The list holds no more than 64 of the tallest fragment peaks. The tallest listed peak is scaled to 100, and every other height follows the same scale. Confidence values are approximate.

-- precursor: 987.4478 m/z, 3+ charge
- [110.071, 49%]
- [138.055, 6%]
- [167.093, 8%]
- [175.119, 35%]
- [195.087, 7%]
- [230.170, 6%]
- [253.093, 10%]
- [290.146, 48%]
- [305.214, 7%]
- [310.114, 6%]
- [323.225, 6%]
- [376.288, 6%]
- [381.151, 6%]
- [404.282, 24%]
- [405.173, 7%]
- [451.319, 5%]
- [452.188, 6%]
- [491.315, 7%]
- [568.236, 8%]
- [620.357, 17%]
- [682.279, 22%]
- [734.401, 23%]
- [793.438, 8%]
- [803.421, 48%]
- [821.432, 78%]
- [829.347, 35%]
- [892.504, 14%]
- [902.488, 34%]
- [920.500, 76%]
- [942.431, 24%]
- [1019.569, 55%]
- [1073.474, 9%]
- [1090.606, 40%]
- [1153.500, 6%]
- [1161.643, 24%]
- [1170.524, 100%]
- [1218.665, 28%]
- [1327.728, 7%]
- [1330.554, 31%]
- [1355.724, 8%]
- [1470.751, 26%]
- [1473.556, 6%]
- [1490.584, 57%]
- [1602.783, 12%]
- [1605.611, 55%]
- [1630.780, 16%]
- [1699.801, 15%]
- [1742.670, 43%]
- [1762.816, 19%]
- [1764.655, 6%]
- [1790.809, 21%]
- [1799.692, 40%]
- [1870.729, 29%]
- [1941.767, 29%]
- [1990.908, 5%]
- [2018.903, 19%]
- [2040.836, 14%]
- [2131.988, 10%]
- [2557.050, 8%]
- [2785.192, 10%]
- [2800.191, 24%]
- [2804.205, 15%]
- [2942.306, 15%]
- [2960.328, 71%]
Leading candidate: [+304.2071]-VSENSVVAAGHDC[+57.0215]C[+57.0215]PMLFNYDDR
Reliability: confident, 99%
Modified residues: a TMTpro tag on the N-terminus, carbamidomethylation on C13 and carbamidomethylation on C14
Molecular formula: C118[13C]7H191N33[15N]2O42S3
Explained intensity: 92%
Source protein: Actin-related protein 2/3 complex subunit 1A (Arpc1a, Q99PD4)
Location: 255-277
Species: Rattus norvegicus
Order not shown by the fragments: none
What each peak is: 175.12 -> y1 | 290.15 -> y2 | 405.17 -> y3 | 568.24 -> y4 | 682.28 -> y5 | 829.35 -> y6 | 942.43 -> y7 | 1073.47 -> y8 | 1170.52 -> y9 | 1330.55 -> y10 | 1490.58 -> y11 | 1605.61 -> y12 | 1742.67 -> y13 | 1799.69 -> y14 | 1870.73 -> y15 | 1941.77 -> y16 | 2040.84 -> y17 | 2557.05 -> y22 | 404.28 -> b1 | 491.32 -> b2 | 620.36 -> b3 | 734.40 -> b4 | 821.43 -> b5 | 920.50 -> b6 | 1019.57 -> b7 | 1090.61 -> b8 | 1161.64 -> b9 | 1218.67 -> b10 | 1355.72 -> b11 | 1470.75 -> b12 | 1630.78 -> b13 | 1790.81 -> b14 | 2018.90 -> b16 | 2131.99 -> b17 | 1153.50 -> y9-NH3 | 1473.56 -> y11-NH3 | 803.42 -> b5-H2O | 902.49 -> b6-H2O | 376.29 -> a1 | 793.44 -> a5 | 892.50 -> a6 | 1327.73 -> a11 | 1602.78 -> a13 | 1762.82 -> a14 | 1990.91 -> a16 | 2960.33 -> prec | 167.09 -> internal-GH-CO | 195.09 -> internal-GH | 253.09 -> internal-HD | 310.11 -> internal-GHD | 381.15 -> internal-AGHD | 110.07 -> imm. H | 305.21 -> whole tag

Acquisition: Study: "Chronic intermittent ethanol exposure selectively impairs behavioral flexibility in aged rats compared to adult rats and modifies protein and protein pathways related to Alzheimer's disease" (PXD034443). In terms of species, the sample is from Rattus norvegicus. Conditions of this sample: material: hippocampus; time: aged (70 weeks old at start); tmt mix: ethanol gavage and water gavage rats; fraction: 17. Protease for the digest: trypsin. Run on Q Exactive HF.